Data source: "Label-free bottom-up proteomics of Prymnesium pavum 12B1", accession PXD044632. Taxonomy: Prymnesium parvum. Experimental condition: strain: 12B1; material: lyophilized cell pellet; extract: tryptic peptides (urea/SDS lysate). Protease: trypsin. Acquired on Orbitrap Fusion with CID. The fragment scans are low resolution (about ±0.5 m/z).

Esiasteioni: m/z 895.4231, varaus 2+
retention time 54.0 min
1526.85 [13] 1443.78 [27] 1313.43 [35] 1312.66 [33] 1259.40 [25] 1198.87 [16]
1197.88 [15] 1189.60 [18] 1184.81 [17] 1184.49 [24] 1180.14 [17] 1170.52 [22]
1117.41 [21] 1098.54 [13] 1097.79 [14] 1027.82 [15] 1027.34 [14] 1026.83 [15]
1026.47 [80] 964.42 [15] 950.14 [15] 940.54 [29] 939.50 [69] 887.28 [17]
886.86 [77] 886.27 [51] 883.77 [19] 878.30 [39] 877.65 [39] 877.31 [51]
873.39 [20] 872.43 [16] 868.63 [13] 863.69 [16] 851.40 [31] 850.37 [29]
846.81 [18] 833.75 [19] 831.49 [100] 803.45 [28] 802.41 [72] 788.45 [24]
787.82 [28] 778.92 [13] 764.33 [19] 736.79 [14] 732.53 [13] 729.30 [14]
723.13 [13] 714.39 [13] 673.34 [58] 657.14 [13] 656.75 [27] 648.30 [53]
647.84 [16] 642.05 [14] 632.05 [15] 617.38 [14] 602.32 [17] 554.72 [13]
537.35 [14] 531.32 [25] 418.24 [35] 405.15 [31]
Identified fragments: 418.24: y4+ | 531.32: y5+ | 602.32: y6+ | 673.34: y7+ | 802.41: y8+ | 939.50: y9+ | 1026.47: y10+ | 1184.49: y12+ | 1312.66: y13+ | 656.75: y13++ | 714.39: y14++ | 787.82: y15++ | 764.33: b7+ | 851.40: b8+ | 1117.41: b10+ | 1259.40: b12+ | 1443.78: b14+ | 1170.52: b11-H2O+ | 886.86: parent-H2O++ | 803.45: y8+ isotope | 940.54: y9+ isotope
Candidate sequences:
1) TNFDQSASHEAALATAR: 0.99
PTMs: none
Molecular formula: C74H116N24O28
Calculated monoisotopic mass: 1788.8391 Da
Intensity explained: 44%
Bonds covered: 12 of 16
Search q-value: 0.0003
Protein match: Uncharacterized protein (AB1Y20_020137, A0AB34JU92)
Protein's organism: Prymnesium parvum
Measured neutral mass: 1788.832 Da